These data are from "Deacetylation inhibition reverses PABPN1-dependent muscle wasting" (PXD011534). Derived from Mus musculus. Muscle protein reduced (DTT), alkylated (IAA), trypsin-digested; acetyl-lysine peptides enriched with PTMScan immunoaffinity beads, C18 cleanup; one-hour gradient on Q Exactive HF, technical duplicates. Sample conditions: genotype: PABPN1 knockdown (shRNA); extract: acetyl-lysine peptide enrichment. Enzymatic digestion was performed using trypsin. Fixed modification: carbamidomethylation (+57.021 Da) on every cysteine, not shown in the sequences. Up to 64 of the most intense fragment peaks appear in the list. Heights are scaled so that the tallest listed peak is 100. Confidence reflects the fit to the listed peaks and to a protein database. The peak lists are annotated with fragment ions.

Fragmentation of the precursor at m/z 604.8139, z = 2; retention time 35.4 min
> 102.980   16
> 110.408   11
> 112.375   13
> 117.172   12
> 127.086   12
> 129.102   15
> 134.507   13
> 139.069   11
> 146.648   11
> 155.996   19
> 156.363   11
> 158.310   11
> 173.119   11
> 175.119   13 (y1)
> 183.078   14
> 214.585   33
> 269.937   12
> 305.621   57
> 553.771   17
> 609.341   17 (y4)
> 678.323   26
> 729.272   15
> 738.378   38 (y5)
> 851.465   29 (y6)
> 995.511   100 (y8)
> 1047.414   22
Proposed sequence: VNGSLETK[Acetyl]YR (confident)
PTMs: acetylation on K8; Molecular formula: C52H85N15O18; Intensity explained: 35%; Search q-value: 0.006; Protein match: Non-selective voltage-gated ion channel VDAC1 (Vdac1, Q60932); Location: 67-76; Neutral mass: 1207.613 Da; Order taken from the database: V1-N2, G3-S4, T7-Y9